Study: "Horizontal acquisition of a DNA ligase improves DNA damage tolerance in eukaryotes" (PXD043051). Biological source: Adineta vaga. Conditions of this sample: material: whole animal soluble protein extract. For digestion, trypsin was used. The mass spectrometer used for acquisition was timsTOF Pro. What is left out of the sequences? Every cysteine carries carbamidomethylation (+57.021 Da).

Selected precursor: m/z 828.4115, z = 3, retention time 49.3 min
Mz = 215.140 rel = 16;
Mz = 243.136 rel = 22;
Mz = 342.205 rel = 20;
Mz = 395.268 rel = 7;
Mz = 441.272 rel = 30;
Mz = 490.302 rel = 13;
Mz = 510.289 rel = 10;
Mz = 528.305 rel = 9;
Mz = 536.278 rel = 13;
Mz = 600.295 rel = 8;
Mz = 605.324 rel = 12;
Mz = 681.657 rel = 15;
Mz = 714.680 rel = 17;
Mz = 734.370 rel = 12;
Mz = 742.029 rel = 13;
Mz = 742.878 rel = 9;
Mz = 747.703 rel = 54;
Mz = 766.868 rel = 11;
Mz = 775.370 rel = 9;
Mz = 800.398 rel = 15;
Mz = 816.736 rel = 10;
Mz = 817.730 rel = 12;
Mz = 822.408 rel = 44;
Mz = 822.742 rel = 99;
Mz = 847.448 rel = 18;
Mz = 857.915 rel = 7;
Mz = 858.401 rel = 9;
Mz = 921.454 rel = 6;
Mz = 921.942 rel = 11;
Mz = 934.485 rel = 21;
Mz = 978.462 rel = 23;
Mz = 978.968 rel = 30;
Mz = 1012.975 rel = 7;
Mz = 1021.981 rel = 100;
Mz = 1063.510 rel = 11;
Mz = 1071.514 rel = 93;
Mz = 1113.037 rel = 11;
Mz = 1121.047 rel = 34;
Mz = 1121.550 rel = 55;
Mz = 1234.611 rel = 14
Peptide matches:
1. EIVVSNQDNHIYHSIEDTTIR [confident]
Chemical formula: C106H167N31O38
Mass error: +1.5 ppm
Share of listed intensity explained: 86%
Cleavages seen: 13 of 20
Protein: Nidogen (XAT740_LOCUS17902, A0A814NFR5)
Residues: 544-564
Peak annotations:
* 215.14 = a2
* 243.14 = b2
* 342.21 = b3
* 441.27 = b4
* 490.30 = y4
* 510.29 = b5-H2O
* 528.31 = b5
* 536.28 = y9++
* 605.32 = y5
* 714.68 = y18+++
* 734.37 = y6
* 742.88 = y12++
* 747.70 = y19+++
* 766.87 = b13-NH3++
* 775.37 = b13++
* 822.41 = precursor-H2O+++
* 822.74 = precursor-NH3+++
* 847.45 = y7
* 921.45 = y15++
* 934.49 = y8
* 978.46 = y16++
* 978.97 = y16++ isotope
* 1012.98 = y17-H2O++
* 1021.98 = y17++
* 1071.51 = y18++
* 1121.05 = y19++
* 1121.55 = y19++ isotope
* 1234.61 = y10